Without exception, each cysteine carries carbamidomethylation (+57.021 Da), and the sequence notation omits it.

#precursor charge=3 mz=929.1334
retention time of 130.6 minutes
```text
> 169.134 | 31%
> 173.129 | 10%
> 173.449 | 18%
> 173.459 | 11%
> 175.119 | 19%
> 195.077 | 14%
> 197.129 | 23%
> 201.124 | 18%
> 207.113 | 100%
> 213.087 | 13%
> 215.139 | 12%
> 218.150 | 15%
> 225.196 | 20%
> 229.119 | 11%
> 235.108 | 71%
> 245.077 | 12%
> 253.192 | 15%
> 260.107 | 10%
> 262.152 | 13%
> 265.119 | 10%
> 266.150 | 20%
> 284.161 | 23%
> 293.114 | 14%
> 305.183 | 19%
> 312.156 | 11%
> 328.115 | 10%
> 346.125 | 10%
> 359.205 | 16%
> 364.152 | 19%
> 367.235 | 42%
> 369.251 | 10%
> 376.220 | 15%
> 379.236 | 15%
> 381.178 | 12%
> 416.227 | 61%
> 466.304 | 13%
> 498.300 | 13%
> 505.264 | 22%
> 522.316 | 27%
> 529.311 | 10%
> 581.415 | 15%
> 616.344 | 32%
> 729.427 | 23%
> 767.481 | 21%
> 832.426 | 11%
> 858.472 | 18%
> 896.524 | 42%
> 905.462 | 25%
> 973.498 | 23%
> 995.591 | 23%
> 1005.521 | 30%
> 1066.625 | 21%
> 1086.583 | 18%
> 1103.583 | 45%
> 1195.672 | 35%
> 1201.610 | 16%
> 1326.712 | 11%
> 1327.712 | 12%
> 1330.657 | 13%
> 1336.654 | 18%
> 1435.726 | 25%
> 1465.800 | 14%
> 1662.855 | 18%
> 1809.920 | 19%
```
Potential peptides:
1. AYETDPVSIFGGIVAFNREVDEASAK: highly likely, 90%
Modified residues: none | Formula: C124H189N31O42 | Matched intensity: 39% | Bond coverage: 12 of 25 | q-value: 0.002 | From protein: Bifunctional purine biosynthesis protein PurH (purH, D5RA24) | Protein positions: 288-313 | Stretches of unproven order: A1-Y2, T4-D5, P6-V7, S8-I9, G11-I13, A15-D21, A25-K26
Matched peaks:
| m/z | ion |
|---|---|
| 201.124 | y(2)-NH3 |
| 207.113 | a(2) |
| 218.150 | y(2) |
| 235.108 | b(2) |
| 266.150 | int. PVS-H2O |
| 284.161 | int. PVS |
| 305.183 | y(3) |
| 312.156 | int. DPV |
| 328.115 | int. ETD-H2O |
| 346.125 | int. ETD |
| 364.152 | b(3) |
| 376.220 | y(4) |
| 505.264 | y(5) |
| 905.462 | y(17)^2 |
| 1005.521 | y(19)^2 |
| 1103.583 | y(21)^2 |
| 1336.654 | y(12) |
| 1435.726 | y(13) |
| 1662.855 | y(16) |
| 1809.920 | y(17) |
Likely interfering peptide: RLVLVADEVAEMQEDLDELSIGPSR (3+, m/z 928.81): y(1) 175.119, y(2) 262.152, y(3) 359.205, y(4) 416.227, y(5) 529.311, b(5) 581.415, y(6) 616.344, y(7) 729.427, b(7) 767.481, y(8) 858.472, b(8) 896.524, y(9) 973.498, b(9) 995.591, b(10) 1066.625, y(10) 1086.583, b(11) 1195.672, y(11) 1201.610, b(12) 1326.712, y(12) 1330.657

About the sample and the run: The sample was prepared from Fusobacterium nucleatum subsp. nucleatum ATCC 23726. Recorded for this sample: strain: ATCC 23726; material: cells; genome: NZ_CP028109.1. Digestion of the proteins employed trypsin. Instrument = Orbitrap Fusion; fragmentation = HCD.